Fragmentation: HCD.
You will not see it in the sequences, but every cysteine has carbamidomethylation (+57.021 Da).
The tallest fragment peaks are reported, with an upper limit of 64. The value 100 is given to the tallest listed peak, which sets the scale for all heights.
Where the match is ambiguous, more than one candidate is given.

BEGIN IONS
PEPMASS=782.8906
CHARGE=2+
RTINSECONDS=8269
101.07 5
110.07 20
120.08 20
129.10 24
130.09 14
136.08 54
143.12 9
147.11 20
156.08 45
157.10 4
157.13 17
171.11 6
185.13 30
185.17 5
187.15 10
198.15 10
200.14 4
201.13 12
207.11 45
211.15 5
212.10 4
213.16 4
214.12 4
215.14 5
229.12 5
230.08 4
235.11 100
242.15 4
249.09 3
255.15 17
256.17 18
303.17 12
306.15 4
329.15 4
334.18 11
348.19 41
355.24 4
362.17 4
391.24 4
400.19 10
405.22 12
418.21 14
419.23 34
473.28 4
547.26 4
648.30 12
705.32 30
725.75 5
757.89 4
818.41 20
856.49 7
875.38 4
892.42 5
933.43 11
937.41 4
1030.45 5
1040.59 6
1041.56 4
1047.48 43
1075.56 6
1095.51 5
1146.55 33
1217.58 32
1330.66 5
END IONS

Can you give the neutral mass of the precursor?
(m/z − 1.00728) × 2 = 1563.767 Da.

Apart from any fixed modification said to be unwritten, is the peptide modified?
Negative.

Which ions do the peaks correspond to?
mz,ion
156.08,y1
255.15,y2
418.21,y3
547.26,y4
648.30,y5
705.32,y6
818.41,y7
933.43,y8
1047.48,y9
1146.55,y10
1217.58,y11
1330.66,y12
235.11,b2
348.19,b3
419.23,b4
1030.45,y9-NH3
207.11,a2
391.24,a4
143.12,internal AV-CO
157.13,internal AI-CO
171.11,internal AV
185.13,internal AI
201.13,internal DL-CO
214.12,internal VN
229.12,internal DL
230.08,internal ND
256.17,internal AIA
329.15,internal VND
355.24,internal AIAV
400.19,internal AVND
110.07,H immonium
136.08,Y immonium

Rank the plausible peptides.
YAIAVNDLGTEYVH (secure)

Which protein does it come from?
Glutaminase kidney isoform, mitochondrial (GLS, O94925), residues 293 to 306.

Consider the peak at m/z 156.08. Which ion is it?
m/z 156.08 is y1: the last residue (H), charge 1+.

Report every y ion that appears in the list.
y1, y2, y3, y4, y5, y6, y7, y8, y9, y10, y11 and y12.